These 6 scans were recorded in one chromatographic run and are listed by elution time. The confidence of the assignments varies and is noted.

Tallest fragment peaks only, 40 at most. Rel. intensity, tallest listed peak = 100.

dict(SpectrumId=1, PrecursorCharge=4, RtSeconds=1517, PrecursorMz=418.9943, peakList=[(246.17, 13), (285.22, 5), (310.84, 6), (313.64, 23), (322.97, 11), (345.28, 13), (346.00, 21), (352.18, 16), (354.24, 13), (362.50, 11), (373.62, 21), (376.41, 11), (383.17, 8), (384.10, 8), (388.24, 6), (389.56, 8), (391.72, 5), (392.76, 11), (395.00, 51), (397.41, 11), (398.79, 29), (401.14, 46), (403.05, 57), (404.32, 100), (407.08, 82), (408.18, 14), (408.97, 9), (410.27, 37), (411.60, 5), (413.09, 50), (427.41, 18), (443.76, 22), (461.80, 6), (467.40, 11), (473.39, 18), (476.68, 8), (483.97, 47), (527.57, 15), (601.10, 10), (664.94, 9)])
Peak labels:
m/z 246.17: y2+ +AR
m/z 345.28: y3+ +V
m/z 473.39: y4+ +Q
m/z 310.84: y5++ +M(ox)
m/z 354.24: y6++ +S
m/z 427.41: b3++ +(tmt)-K(tmt)HE
m/z 483.97: b4++ +I
m/z 527.57: b5++ +S
m/z 601.10: b6++ +M(ox)
m/z 401.14: b6+++
m/z 664.94: b7++ +Q
Plausible peptides:
#1 (tmt)-K(tmt)HEISM(ox)QVAR (prob. 99%)
Bonds covered: 6 of 9
Neutral mass: 1671.948 Da
Residues the ladder does not order: K1-E3, A9-R10

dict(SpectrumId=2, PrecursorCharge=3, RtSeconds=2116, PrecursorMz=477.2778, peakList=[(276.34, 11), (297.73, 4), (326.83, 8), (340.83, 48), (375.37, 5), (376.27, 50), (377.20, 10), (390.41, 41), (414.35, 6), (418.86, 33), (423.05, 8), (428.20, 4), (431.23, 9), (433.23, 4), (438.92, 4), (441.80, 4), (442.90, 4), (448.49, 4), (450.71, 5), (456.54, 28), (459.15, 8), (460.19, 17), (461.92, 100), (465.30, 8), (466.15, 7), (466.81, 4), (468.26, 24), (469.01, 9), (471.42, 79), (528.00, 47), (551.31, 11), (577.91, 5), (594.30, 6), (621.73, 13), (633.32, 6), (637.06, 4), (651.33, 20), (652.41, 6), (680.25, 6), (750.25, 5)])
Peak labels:
m/z 376.27: y1+ +K(tmt)
m/z 594.30: y3+ +AF
m/z 326.83: b4++
m/z 375.37: b5++ +P
m/z 418.86: b6++ +S
m/z 528.00: b8++ +AF
m/z 471.42: prec-H2O+++
m/z 377.20: y1+ iso1
Plausible peptides:
#1 (tmt)-IHGDPSAFK(tmt) (prob. 75%)
#2 another sequence or form (prob. 25%)
Neutral mass: 1428.812 Da

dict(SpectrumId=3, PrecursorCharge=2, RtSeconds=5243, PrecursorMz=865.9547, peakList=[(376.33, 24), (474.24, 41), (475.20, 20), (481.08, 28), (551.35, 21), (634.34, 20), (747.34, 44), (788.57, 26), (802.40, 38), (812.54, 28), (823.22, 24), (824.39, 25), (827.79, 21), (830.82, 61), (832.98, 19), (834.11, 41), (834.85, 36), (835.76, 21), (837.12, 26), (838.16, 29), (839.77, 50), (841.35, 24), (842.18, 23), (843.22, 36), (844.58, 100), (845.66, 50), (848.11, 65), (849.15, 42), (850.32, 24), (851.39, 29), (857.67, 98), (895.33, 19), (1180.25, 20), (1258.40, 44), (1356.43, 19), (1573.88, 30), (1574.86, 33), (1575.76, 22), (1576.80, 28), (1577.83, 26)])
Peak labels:
m/z 376.33: y1+ +K(tmt)
m/z 823.22: y5+
m/z 474.24: b2+ +(tmt)-ED
m/z 634.34: y3-H2O+
Plausible peptides:
#1 (tmt)-EDFSEAGNYLK(tmt) (prob. 65%)
#2 another sequence or form (prob. 35%)
Neutral mass: 1729.895 Da

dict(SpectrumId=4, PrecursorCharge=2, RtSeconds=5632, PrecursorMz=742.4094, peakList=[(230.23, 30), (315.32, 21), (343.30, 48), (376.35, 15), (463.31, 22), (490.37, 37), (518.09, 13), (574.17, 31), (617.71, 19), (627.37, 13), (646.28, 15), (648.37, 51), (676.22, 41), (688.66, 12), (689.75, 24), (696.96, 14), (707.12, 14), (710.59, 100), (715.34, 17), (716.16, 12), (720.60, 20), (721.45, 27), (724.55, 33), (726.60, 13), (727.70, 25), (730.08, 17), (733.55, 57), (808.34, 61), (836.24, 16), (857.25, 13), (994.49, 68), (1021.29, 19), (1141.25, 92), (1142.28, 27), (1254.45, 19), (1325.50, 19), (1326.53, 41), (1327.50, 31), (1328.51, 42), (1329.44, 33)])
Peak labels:
m/z 376.35: y1+ +K(tmt)
m/z 463.31: y2+ +S
m/z 648.37: y4+ +GQ
m/z 808.34: y5+ +C(cam)
m/z 994.49: y6+ +W
m/z 1141.25: y7+ +F
m/z 343.30: b1+ +(tmt)-I
m/z 490.37: b2+ +F
m/z 676.22: b3+ +W
m/z 836.24: b4+ +C(cam)
m/z 1021.29: b6+ +GQ
m/z 315.32: a1+
m/z 733.55: prec-H2O++
m/z 1142.28: y7+ iso1
Plausible peptides:
#1 (tmt)-IFWC(cam)GQSK(tmt) (prob. 99%)
Bonds covered: 6 of 7
Neutral mass: 1482.804 Da
Residues the ladder does not order: G5-Q6

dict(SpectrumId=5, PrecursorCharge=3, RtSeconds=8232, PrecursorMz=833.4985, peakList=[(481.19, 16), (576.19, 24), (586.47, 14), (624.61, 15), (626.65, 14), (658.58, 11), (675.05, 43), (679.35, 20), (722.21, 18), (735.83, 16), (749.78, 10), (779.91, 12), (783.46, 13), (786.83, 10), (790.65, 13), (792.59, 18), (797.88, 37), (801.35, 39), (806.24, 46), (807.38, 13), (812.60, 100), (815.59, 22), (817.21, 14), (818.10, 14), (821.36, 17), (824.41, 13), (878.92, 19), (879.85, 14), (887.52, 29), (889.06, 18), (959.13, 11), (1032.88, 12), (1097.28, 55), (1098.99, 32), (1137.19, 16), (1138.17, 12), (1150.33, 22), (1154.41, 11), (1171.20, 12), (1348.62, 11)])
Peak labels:
m/z 887.52: y6+
m/z 1154.41: y9+ +PGL
m/z 626.65: y10++ +P
m/z 1348.62: y11+ +P
m/z 675.05: y11++
m/z 889.06: y13++ +K(tmt)A
m/z 722.21: b4+
m/z 749.78: b10++
m/z 806.24: b11++ +L
m/z 797.88: b11-H2O++ or b11-NH3++
Plausible peptides:
#1 (tmt)-TYLDK(tmt)APPPGLPAETIK(tmt) (prob. 90%)
Bonds covered: 6 of 16
Neutral mass: 2497.474 Da
Residues the ladder does not order: T1-D4, K5-A6, P9-G10, P12-K17

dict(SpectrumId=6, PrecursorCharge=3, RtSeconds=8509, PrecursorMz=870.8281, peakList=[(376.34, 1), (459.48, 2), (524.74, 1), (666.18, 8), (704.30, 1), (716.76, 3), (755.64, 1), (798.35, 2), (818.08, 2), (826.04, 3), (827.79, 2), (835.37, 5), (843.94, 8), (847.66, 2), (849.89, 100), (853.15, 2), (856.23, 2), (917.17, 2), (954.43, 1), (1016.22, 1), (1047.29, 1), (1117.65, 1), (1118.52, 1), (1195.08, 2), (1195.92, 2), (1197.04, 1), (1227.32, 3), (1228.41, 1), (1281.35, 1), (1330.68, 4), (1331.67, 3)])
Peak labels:
m/z 1330.68: y7+
m/z 716.76: y8++ +T
m/z 798.35: y9++ +Y
m/z 847.66: y10++ +V
m/z 818.08: b5+
m/z 826.04: b12++
m/z 1331.67: y7+ iso1
Plausible peptides:
#1 (tmt)-M(ox)NNVNVVYTPWSNLK(tmt)K(tmt) (prob. 90%)
Bonds covered: 6 of 15
Neutral mass: 2609.462 Da
Residues the ladder does not order: M1-N5, P10-S12, N13-K16

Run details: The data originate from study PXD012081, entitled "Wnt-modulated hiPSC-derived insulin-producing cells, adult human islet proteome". Source organism: Homo sapiens. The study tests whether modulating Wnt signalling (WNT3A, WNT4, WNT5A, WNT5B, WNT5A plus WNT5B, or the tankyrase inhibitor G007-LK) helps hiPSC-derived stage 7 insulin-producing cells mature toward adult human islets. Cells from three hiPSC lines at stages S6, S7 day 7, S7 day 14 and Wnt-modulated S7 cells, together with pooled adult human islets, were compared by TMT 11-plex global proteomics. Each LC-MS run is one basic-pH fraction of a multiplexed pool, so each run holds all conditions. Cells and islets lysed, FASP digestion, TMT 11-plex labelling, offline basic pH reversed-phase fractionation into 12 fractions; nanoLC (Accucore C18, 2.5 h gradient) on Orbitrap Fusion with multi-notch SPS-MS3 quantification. Experimental condition: run type: fraction series; material: hiPSC-derived pancreatic endocrine cells and adult pancreatic islets (mixed in TMT pool); extract: basic pH reversed-phase peptide fraction. enzyme=trypsin. The instrument in this experiment was Orbitrap Fusion; ions were fragmented by CID. MS2 resolution: low (0.5 m/z tolerance).